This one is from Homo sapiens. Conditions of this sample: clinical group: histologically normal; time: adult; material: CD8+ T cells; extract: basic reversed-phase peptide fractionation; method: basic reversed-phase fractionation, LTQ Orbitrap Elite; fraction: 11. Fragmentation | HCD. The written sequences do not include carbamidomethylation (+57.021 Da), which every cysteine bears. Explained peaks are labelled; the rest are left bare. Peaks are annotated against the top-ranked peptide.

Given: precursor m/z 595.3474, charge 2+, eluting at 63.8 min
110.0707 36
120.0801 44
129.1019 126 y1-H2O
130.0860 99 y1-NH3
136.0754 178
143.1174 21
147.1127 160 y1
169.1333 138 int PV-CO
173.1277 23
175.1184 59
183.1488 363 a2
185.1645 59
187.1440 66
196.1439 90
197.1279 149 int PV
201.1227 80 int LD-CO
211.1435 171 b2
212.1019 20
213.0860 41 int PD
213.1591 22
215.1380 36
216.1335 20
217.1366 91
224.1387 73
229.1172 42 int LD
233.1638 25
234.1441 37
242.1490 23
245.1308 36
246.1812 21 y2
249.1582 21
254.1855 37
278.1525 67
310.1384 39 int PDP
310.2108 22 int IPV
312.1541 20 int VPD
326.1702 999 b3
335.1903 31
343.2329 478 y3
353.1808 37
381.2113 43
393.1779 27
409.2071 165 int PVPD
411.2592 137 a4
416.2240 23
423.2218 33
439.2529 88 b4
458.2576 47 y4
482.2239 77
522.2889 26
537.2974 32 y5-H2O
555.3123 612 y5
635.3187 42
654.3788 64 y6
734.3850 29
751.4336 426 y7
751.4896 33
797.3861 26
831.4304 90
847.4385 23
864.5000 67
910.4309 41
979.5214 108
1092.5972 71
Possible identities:
1. PLDIPVPDPVK, probability 99%
Formula: C56H92N12O16 | Bond coverage: 9 of 10 | From protein: Proteasome activator complex subunit 1 (PSME1, Q06323) | Protein positions: 60-70 | Species: Homo sapiens